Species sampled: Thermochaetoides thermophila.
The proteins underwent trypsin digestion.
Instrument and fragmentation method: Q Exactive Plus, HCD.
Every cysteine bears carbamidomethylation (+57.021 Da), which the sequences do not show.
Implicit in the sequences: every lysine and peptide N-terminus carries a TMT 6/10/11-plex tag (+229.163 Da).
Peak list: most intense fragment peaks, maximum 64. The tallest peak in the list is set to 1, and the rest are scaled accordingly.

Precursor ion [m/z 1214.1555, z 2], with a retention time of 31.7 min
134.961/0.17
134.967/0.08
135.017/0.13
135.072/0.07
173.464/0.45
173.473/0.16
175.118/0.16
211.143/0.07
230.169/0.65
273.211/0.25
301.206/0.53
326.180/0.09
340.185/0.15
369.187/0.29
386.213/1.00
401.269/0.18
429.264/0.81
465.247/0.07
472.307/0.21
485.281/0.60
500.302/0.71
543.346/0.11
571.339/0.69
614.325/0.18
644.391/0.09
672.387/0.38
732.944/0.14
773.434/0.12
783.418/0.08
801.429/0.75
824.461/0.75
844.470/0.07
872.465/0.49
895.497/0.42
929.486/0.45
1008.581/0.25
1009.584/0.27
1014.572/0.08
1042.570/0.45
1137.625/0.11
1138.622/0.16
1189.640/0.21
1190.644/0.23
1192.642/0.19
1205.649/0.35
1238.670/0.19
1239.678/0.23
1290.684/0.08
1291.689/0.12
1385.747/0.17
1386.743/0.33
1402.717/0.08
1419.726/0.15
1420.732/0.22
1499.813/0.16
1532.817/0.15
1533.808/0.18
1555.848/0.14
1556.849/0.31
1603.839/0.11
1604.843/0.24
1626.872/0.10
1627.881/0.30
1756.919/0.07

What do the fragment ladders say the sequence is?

The precursor at m/z 1214.1555, charge 2+, has a neutral mass of 2426.296 Da.

Stepping through the y ions from the C-terminus, beginning from water plus a proton (19.018):
y1 175.118: +156.100 = R
y 386.213: +211.095 = a gap consistent with N + P
y 485.281: +99.068 = V
y 614.325: +129.044 = E
y 824.461: +210.136 = a gap consistent with L/I + P
y 895.497: +71.036 = A
y 1008.581: +113.084 = L/I
y 1137.625: +129.044 = E
y 1238.670: +101.045 = T
y 1385.747: +147.077 = F
y 1555.848: +170.101 = a gap consistent with A + V, or G + L/I
y 1626.872: +71.024 = A
MH+ exceeds the last y ion by 800.43, corresponding to a gap that this step does not resolve

b-ion series, N-terminus onward, starting at 1.007 (a proton):
b1 301.206: +300.199 = A with the terminal +229.16
b2 429.264: +128.058 = Q
b3 500.302: +71.038 = A
b4 571.339: +71.037 = A
b5 672.387: +101.048 = T
b6 801.429: +129.042 = E
b7 872.465: +71.036 = A
b8 929.486: +57.021 = G
b9 1042.570: +113.084 = L/I
b10 1189.640: +147.070 = F
b11 1290.684: +101.044 = T
b12 1419.726: +129.042 = E
b13 1532.817: +113.091 = L/I
b14 1603.839: +71.022 = A

So far the sequence reads AQAATEAGLFTELA[210.136 Da]EV[211.095 Da]R, with masses in place of the unread parts. L is written for L/I.

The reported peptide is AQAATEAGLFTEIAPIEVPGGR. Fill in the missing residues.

210.136 = PI (calculated 210.137)
211.095 = PGG (calculated 211.096)
Peptide mass: 2426.301 Da (calculated).

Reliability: 99%
Labelled peaks: 175.118 [y1]; 211.143 [internal-PI]; 230.169 [whole tag]; 273.211 [a1]; 301.206 [b1]; 340.185 [internal-PIE]; 369.187 [y4-NH3]; 386.213 [y4]; 401.269 [a2]; 429.264 [b2]; 472.307 [a3]; 485.281 [y5]; 500.302 [b3]; 543.346 [a4]; 571.339 [b4]; 614.325 [y6]; 644.391 [a5]; 672.387 [b5]; 773.434 [a6]; 783.418 [b6-H2O]; 801.429 [b6]; 824.461 [y8]; 844.470 [a7]; 872.465 [b7]; 895.497 [y9]; 929.486 [b8]; 1008.581 [y10]; 1009.584 [y10 M+1]; 1014.572 [a9]; 1042.570 [b9]; 1137.625 [y11]; 1138.622 [y11 M+1]; 1189.640 [b10]; 1190.644 [b10 M+1]; 1205.649 [prec-NH3²⁺]; 1238.670 [y12]; 1239.678 [y12 M+1]; 1290.684 [b11]; 1291.689 [b11 M+1]; 1385.747 [y13]; 1419.726 [b12]; 1420.732 [b12 M+1]; 1532.817 [b13]; 1533.808 [b13 M+1]; 1555.848 [y15]; 1603.839 [b14]; 1626.872 [y16]